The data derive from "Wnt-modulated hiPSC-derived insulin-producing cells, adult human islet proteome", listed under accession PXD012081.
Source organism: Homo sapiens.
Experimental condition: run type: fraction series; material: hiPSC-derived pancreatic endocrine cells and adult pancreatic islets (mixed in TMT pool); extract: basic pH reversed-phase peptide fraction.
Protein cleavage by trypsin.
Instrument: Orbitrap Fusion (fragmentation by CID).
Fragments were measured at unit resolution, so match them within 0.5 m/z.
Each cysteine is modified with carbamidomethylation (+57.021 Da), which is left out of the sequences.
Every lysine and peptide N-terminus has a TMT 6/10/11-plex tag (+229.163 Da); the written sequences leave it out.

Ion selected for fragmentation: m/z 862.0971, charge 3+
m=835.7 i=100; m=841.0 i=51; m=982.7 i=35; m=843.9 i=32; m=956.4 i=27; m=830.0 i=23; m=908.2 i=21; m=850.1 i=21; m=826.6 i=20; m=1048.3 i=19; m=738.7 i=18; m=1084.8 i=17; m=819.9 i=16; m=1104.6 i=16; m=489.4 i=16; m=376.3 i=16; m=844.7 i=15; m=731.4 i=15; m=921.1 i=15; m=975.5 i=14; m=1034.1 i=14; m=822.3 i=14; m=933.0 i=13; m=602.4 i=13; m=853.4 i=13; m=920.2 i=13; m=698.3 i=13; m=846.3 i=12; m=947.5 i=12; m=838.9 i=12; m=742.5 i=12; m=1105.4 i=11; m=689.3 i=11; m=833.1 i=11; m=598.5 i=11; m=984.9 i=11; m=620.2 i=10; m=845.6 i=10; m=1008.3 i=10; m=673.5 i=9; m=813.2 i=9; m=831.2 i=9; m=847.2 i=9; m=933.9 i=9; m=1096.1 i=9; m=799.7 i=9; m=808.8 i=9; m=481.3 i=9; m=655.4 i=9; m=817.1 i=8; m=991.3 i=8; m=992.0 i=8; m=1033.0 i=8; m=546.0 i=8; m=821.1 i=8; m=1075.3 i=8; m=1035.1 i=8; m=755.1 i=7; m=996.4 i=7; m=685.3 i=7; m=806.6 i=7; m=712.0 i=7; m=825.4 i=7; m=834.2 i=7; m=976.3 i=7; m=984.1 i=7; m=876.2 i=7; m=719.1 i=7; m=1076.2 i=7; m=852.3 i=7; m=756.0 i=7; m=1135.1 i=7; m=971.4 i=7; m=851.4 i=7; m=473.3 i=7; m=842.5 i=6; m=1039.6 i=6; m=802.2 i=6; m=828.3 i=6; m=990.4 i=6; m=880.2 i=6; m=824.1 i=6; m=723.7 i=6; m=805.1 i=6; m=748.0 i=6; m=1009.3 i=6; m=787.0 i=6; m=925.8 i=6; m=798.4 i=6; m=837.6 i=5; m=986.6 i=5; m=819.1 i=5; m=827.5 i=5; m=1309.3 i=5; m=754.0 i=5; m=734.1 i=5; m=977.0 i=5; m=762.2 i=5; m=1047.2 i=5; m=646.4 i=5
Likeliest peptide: CMATESVDGELSGCNAAILK, 90%
Modified residues: only the fixed ones
Molecular formula: C101[13C]8H184N26[15N]2O37S3
Theoretical neutral mass: 2583.2748 Da
Explained intensity: 22%
Measured neutral mass: 2583.269 Da
Residues the ladder does not order: C1-E5, G9-L11, S12-N15
Peak identities:
  376.3 y1
  489.4 y2
  602.4 y3
  655.4 b10++ or y4-H2O
  673.5 y4
  712.0 b11++
  731.4 y12++
  822.3 b5
  838.9 y14++
  921.1 b15++
  947.5 b16-H2O++
  956.4 b16++
  982.7 b17-H2O++
  990.4 b7-H2O
  992.0 b17++
  1008.3 b7
  1009.3 b7 iso1
  1048.3 b18++
  1096.1 b19-H2O++